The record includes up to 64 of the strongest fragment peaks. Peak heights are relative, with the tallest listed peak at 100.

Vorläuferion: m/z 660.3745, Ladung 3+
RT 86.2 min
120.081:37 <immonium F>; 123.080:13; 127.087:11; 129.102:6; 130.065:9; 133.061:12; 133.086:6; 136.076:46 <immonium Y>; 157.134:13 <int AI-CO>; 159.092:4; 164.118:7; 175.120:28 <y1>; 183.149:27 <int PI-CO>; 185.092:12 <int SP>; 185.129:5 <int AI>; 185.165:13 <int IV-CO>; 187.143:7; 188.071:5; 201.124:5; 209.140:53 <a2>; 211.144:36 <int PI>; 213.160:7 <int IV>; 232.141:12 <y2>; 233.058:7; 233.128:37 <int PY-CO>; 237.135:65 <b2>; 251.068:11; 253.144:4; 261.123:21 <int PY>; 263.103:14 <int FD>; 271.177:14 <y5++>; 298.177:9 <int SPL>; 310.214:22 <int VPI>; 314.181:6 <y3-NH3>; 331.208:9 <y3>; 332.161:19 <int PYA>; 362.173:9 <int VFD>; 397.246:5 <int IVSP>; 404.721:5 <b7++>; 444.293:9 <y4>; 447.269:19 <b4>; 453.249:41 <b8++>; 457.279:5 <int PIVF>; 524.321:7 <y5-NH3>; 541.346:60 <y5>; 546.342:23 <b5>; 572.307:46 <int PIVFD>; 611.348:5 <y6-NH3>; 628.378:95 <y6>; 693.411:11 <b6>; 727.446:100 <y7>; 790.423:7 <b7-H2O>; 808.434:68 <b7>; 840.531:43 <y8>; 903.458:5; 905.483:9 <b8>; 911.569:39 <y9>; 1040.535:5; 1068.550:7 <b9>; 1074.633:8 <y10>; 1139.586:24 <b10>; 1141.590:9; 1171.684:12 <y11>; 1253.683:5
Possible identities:
1) HVPIVFDPYAIVSPLVGR	secure, 99%
Mods: none
Elemental formula: C95H147N23O23
Calculated mass: 1978.1040 Da
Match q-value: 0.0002
Protein match: Uncharacterized protein (PTSG_11553, F2TVP2)
Location: 241-258
Protein's organism: Salpingoeca rosetta

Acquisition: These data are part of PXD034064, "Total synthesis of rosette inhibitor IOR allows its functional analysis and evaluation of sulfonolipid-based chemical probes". The sample was digested using trypsin.